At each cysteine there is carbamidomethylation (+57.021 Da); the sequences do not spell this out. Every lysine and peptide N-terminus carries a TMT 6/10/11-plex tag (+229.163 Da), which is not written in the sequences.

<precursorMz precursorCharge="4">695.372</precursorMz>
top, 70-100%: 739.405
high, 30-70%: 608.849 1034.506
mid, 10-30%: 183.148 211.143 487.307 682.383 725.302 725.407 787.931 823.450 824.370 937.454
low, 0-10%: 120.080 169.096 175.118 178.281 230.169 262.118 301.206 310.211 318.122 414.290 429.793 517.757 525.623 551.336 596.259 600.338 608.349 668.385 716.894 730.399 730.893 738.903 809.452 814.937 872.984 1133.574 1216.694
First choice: ALSKDQDFNPAVPLVENFCR
Match confidence: confident, 99%
Formula: C118[13C]8H198N30[15N]2O36S; Calculated mass: 2777.4576 Da; Intensity explained: 91%; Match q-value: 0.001; Measured neutral mass: 2777.459 Da; Stretches of unproven order: S3-K4, N17-C19
Annotation: 175.118 y1, 596.259 y4, 725.302 y5, 824.370 y6, 937.454 y7, 1034.506 y8, 517.757 y8++, 1133.574 y9, 301.206 b1, 414.290 b2, 429.793 b4++, 487.307 b5++, 551.336 b6++, 1216.694 b7, 608.849 b7++, 682.383 b8++, 739.405 b9++, 787.931 b10++, 823.450 b11++, 872.984 b12++, 318.122 y2-NH3, 600.338 b7-NH3++, 730.399 b9-H2O++, 730.893 b9-NH3++, 814.937 b11-NH3++, 169.096 internal PA, 183.148 internal PL-CO, 211.143 internal PL, 262.118 internal FN, 310.211 internal VPL, 120.080 Imm-F, 230.169 tag ion

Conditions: The study's record names Canis lupus familiaris and Angiostrongylus vasorum. The peptides come from proteins digested with trypsin. Acquisition: HCD on Orbitrap Fusion Lumos.